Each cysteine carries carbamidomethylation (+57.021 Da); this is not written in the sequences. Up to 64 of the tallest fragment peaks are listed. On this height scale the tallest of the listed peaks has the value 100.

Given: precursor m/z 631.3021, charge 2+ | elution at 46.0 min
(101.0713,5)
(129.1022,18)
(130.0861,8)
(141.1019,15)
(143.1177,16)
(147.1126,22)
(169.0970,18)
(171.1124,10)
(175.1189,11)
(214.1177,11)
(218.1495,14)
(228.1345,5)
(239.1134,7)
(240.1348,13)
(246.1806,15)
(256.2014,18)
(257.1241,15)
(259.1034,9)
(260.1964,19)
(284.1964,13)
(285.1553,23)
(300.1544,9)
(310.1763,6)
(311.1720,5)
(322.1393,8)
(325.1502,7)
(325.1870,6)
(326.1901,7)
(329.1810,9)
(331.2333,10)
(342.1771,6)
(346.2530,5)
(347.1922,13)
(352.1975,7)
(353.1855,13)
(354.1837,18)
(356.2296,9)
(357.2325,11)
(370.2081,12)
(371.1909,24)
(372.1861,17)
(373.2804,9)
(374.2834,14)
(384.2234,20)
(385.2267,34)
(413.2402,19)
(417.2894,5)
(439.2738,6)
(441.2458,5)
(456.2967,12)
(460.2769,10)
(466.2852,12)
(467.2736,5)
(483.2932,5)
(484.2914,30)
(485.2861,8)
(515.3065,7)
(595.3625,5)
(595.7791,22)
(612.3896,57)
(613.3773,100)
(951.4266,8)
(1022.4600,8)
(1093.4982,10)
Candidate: APAAS(fo)EATTSEAK
Reliability: 0.25
Other possibilities: APAASEATTS(fo)EAK, 0.25; APAASEAT(fo)TSEAK, 0.15; APAASEATT(fo)SEAK, 0.15
The doubt is over which residue is modified.
Matched peaks for the first candidate: y1-18 129.1022 | y1-17 130.0861 | a2 141.1019 | y1 147.1126 | b2 169.0970 | y2 218.1495 | b3 240.1348 | b4 311.1720 | y3-18 329.1810 | y3 347.1922 | y7^2 354.1837 | y12^2 595.7791 | y9 951.4266 | y10 1022.4600 | y11 1093.4982

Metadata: Digested with trypsin. Data were collected with HCD fragmentation on Q Exactive.